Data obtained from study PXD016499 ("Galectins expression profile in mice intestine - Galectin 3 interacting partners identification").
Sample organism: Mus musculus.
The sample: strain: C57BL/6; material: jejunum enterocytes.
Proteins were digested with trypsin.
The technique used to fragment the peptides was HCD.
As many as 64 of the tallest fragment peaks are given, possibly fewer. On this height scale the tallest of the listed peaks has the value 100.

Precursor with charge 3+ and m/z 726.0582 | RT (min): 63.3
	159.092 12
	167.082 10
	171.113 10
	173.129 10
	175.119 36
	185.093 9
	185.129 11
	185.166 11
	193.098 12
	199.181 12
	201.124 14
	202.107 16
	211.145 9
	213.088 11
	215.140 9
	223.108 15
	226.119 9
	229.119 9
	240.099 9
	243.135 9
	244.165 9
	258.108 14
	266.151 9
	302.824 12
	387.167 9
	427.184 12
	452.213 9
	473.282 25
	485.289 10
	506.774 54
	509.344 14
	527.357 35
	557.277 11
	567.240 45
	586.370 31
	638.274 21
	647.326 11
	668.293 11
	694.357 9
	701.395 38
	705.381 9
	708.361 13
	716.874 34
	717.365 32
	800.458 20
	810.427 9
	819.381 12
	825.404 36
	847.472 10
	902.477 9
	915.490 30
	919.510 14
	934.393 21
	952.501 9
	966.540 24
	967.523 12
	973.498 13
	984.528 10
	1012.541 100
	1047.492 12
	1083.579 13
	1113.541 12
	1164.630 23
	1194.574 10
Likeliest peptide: KILATPPQEDAPS[Formyl]VDIANIR
Match probability: 40%
Alternative assignments: none close
Peak annotations: 1012.541 [y9]; 506.774 [y9++]; 567.240 [internal-PPQED]; 701.395 [y6]; 825.404 [y15++]; 175.119 [y1]; 527.357 [b5]; 586.370 [y5]; 915.490 [y8]; 473.282 [y4]; 1164.630 [b11]; 638.274 [internal-PPQEDA]; 800.458 [y7]; 509.344 [b5-H2O]; 201.124 [internal-DI-CO]; 258.108 [internal-QE]; 1083.579 [y10]; 427.184 [internal-PS[Formyl]VD]; 213.088 [internal-PS[Formyl]]; 185.129 [internal-LA]; 452.213 [internal-PPQE]; 226.119 [internal-PQ]; 240.099 [internal-QE-H2O]; 185.093 [internal-PS[Formyl]-CO]; 229.119 [internal-DI]